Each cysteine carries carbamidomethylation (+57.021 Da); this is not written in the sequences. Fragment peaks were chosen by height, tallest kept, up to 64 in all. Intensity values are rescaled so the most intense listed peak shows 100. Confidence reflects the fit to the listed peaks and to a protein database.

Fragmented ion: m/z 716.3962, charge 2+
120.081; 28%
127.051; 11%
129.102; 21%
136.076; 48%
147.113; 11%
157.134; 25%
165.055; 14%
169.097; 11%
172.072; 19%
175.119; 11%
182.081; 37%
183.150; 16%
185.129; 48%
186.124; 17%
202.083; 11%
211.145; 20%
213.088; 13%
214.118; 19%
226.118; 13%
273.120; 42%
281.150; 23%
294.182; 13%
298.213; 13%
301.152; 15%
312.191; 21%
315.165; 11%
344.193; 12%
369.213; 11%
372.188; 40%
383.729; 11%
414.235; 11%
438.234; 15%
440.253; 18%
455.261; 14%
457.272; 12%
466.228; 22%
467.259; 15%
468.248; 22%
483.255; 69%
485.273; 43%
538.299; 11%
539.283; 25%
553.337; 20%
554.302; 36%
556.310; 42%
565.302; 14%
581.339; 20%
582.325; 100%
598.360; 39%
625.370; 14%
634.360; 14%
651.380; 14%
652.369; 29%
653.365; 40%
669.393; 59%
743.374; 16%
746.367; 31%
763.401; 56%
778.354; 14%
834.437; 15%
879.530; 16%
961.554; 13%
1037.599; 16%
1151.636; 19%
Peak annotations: {"y1 +Y": 182.081, "y2 +V": 281.150, "y7": 763.401, "y8 +A": 834.437, "b2 +LA": 185.129, "b3 +L": 298.213, "b6 +SNV": 598.360, "b7 +A": 669.393, "b9 +PL": 879.530, "b11 +TG": 1037.599, "b12 +N": 1151.636, "y7-NH3": 746.367, "b7-H2O": 651.380, "b7-NH3": 652.369, "a2": 157.134, "int. TGN": 273.120, "int. PLT-H2O": 294.182, "int. SNV": 301.152, "int. PLT": 312.191, "int. LSN": 315.165, "int. PLTG": 369.213, "int. SNVA": 372.188, "int. LSNV": 414.235, "int. PLTGN": 483.255, "int. PLTGNV": 582.325, "Y immonium": 136.076}
Candidate: LALSNVAPLTGNVY
Est. probability: 99%
Mods: none | Error: +0.6 ppm | Share of listed intensity explained: 54% | Backbone bonds with an ion: 8 of 13 | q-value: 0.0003 | Precursor neutral mass: 1430.778 Da | Stretches of unproven order: L1-A2, S4-V6, P8-L9, T10-G11

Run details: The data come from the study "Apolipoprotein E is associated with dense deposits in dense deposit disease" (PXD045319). The sample under study is from Homo sapiens. The sample: material: laser-microdissected glomeruli (FFPE kidney biopsy). Digestion protease: trypsin.